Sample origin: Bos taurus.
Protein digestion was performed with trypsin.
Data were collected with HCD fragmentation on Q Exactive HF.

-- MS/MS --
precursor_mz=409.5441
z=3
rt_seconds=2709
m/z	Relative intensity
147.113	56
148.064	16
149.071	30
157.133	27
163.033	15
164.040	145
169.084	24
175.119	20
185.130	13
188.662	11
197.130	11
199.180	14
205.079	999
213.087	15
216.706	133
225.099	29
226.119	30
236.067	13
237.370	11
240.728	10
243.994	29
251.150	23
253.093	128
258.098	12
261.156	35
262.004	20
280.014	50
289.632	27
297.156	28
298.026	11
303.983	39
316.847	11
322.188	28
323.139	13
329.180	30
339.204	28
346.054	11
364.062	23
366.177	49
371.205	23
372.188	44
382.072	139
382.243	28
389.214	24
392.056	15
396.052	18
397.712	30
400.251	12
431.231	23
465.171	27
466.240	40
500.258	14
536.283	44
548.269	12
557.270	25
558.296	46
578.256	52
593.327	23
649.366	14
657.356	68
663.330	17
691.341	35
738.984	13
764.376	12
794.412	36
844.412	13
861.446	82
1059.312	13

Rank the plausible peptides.
LDHPDLFQNK, 99%

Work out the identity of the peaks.
y1 147.11
y2 261.16
b5++ 289.63
b3 366.18
y3-H2O 371.21
y3-NH3 372.19
y3 389.21
y7++ 431.23
y4 536.28
y9-H2O++ 548.27
y9++ 557.27
b5 578.26
y5 649.37
b6 691.34
y7-NH3 844.41
y7 861.45

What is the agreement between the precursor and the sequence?
Theoretical m/z 409.5437; mass error +1.1 ppm.